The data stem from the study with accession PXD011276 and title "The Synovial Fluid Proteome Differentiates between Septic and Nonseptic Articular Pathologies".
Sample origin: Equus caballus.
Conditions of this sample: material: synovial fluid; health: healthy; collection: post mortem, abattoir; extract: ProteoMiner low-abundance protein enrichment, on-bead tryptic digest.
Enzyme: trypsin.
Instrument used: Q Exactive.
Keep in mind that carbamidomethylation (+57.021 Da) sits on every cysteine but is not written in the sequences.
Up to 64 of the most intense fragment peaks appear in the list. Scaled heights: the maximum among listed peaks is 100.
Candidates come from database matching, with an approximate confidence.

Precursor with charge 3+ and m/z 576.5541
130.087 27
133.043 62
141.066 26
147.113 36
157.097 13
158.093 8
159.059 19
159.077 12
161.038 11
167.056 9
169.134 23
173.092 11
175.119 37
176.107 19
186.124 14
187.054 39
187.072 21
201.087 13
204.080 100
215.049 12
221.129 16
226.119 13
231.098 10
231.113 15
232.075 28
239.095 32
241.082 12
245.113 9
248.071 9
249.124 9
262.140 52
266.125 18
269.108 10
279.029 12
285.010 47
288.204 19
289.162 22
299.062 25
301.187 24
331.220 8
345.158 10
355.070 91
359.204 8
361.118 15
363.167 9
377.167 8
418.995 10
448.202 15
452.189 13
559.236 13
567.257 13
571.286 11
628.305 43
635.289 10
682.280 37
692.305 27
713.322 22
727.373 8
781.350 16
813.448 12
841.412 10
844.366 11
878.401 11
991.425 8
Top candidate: CAEESCFMHQADDK
Conf.: 99%
Modified residues: only the fixed ones | Calculated monoisotopic mass: 1726.6385 Da | Precursor mass error: +1.1 ppm | Matched intensity: 31% | Source protein: Complement C3 (C3, A0A9L0RG95) | Precursor neutral mass: 1726.640 Da
Peak labels: 147.113 y1+ +K, 262.140 y2+ +D, 377.167 y3+ +D, 448.202 y4+ +A, 713.322 y6+ +HQ, 844.366 y7+ +M, 991.425 y8+ +F, 232.075 b2+ +CA, 361.118 b3+ +E, 130.087 y1-NH3+, 245.113 y2-NH3+, 559.236 y5-NH3+, 133.043 a1+, 204.080 a2+, 452.189 HQAD internal